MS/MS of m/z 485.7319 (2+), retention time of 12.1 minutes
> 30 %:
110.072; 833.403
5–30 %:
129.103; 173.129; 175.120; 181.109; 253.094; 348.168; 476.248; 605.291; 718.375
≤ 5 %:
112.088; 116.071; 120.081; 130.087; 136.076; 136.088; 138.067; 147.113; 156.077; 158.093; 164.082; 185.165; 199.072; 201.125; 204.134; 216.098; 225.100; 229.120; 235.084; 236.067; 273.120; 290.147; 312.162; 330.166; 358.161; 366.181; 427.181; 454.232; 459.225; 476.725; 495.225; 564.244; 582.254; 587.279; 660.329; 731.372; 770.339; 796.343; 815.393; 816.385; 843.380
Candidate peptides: {"HDLESVDR": "firm, 99%"}
Elemental formula: C39H63N13O16
Calculated mass: 969.4516 Da
Error: -2.4 ppm
Residues the ladder does not order: none
Fragment annotation: imm. H at 110.072, imm. R-NH3 at 112.088, y1-NH3 at 158.093, y1 at 175.120, internal DL-CO at 201.125, a2 at 225.100, internal DL at 229.120, b2-H2O at 235.084, b2 at 253.094, y2-NH3 at 273.120, y2 at 290.147, internal LES at 330.166, b3-H2O at 348.168, internal DLE at 358.161, b3 at 366.181, y4-NH3 at 459.225, y4 at 476.248, precursor-H2O 2+ at 476.725, b4 at 495.225, b5-H2O at 564.244, b5 at 582.254, y5-H2O at 587.279, y5 at 605.291, y6 at 718.375, b7 at 796.343, y7-H2O at 815.393, y7 at 833.403

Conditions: The proteins had been digested by trypsin. These are HCD spectra.